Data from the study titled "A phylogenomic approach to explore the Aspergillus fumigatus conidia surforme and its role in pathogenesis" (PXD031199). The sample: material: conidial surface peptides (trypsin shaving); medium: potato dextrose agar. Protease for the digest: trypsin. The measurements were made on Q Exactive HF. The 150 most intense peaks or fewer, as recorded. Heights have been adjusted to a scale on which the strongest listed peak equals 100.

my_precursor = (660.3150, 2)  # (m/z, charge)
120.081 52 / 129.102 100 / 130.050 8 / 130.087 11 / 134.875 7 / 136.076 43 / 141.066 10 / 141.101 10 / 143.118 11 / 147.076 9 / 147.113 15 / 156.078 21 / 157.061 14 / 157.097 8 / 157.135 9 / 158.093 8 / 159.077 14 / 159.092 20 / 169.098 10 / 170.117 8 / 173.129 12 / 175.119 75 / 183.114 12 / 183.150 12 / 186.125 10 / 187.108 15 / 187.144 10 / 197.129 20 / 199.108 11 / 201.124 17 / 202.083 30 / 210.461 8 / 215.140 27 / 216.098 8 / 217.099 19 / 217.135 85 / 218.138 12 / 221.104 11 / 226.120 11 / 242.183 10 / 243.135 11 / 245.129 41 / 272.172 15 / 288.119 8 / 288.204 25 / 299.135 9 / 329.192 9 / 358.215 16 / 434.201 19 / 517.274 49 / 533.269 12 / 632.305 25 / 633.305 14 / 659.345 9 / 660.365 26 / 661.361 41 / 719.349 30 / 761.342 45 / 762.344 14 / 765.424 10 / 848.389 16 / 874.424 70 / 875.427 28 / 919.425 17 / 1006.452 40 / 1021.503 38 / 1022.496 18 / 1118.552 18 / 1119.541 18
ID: SNPFLEDNVER
Confidence in the match: 0.99
Modified residues: none; Chemical formula: C56H86N16O21; Share of listed intensity explained: 33%; Cleavages seen: 7 of 10; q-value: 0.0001; Termini: one end was not made by the enzyme; Stretches of unproven order: S1-N2, N8-E10
Identified fragments: y(1) 175.119, y(4) 517.274, y(5) 632.305, y(6) 761.342, y(7) 874.424, y(8) 1021.503, y(9) 1118.552, b(2) 202.083, b(3) 299.135, y(1)-NH3 158.093, int PFL 358.215, F immonium 120.081, y(5) isotope 633.305, y(6) isotope 762.344, y(7) isotope 875.427